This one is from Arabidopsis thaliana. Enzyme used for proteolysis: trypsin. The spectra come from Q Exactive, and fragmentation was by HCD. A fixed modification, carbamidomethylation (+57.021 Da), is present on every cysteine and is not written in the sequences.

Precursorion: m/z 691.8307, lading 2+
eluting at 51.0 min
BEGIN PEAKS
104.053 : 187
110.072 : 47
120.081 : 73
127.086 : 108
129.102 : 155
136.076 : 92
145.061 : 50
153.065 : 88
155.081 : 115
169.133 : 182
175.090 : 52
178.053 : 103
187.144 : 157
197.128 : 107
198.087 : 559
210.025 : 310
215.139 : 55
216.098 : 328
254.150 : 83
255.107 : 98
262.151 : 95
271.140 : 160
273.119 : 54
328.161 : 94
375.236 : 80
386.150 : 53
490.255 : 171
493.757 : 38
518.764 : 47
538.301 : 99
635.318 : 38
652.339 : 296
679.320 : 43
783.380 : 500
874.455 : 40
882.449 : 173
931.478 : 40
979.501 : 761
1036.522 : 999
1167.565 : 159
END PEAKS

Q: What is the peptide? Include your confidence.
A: GSAMGPVMNYLRS (almost certain)

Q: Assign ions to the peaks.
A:
M immonium: 104.053
internal-GP-CO: 127.086
Y immonium: 136.076
b2: 145.061
internal-GP: 155.081
internal-PV-CO: 169.133
internal-PV: 197.128
b3-H2O: 198.087
b3: 216.098
internal-GPV: 254.150
y2: 262.151
y3: 375.236
b5-H2O: 386.150
y8 2+: 490.255
y9 2+: 518.764
y4: 538.301
y5-NH3: 635.318
y5: 652.339
y6: 783.380
y7: 882.449
y8: 979.501
y9: 1036.522
y10: 1167.565

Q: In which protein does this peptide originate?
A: Coilin (COIL, Q8RWK8), residues 592 to 604.

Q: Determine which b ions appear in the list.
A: b2 and b3.